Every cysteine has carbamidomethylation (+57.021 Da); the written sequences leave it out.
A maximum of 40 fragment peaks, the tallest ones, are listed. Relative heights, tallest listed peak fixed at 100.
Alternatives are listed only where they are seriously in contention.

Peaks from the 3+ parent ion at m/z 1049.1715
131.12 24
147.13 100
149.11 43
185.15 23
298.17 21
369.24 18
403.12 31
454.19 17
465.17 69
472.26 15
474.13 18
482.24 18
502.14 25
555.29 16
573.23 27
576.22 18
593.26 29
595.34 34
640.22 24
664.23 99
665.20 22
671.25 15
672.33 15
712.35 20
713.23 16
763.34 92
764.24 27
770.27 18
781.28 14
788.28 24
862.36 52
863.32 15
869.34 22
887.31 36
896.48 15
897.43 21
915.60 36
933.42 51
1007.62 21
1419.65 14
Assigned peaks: {"y1": 147.13, "y4": 465.17, "y5": 593.26, "y6": 664.23, "y7": 763.34, "y8": 862.36, "y9": 933.42, "y14": 1419.65, "y18++": 915.60, "y20++": 1007.62, "b4": 403.12, "b5": 502.14, "b6": 573.23, "b8": 788.28, "b9": 887.31, "y5-NH3": 576.22, "b8-H2O": 770.27, "b9-H2O": 869.34, "a5": 474.13, "y6 isotope": 665.20, "y7 isotope": 764.24, "y8 isotope": 863.32}
Peptide candidates:
  TDADVASQVSSAPSPSLLGEDGQAVVAQCASK (confidence 90%)
Calculated mass: 3144.4881 Da
Mass error: +1.5 ppm
Explained intensity: 70%
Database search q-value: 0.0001
Protein: PWWP domain-containing DNA repair factor 3A (Pwwp3a, Q6DID5)
Protein positions: 123-154
Species: Mus musculus
Measured neutral mass: 3144.493 Da
Order taken from the database: T1-D4, S7-Q8, S10-A12, P13-S14, P15-L18, G19-Q23, C29-S31

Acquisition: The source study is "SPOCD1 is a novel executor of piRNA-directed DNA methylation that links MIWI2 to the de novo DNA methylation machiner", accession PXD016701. Organism of origin: Mus musculus. Sample conditions: material: foetal testis; time: embryonic day 16.5; genotype: Spocd1 HA-tagged (Spocd1HA/+); treatment: benzonase; extract: anti-HA immunoprecipitation. Digest: trypsin. Fragmentation: HCD; instrument: Orbitrap Fusion Lumos. Expect fragment mass errors of up to 0.5 m/z.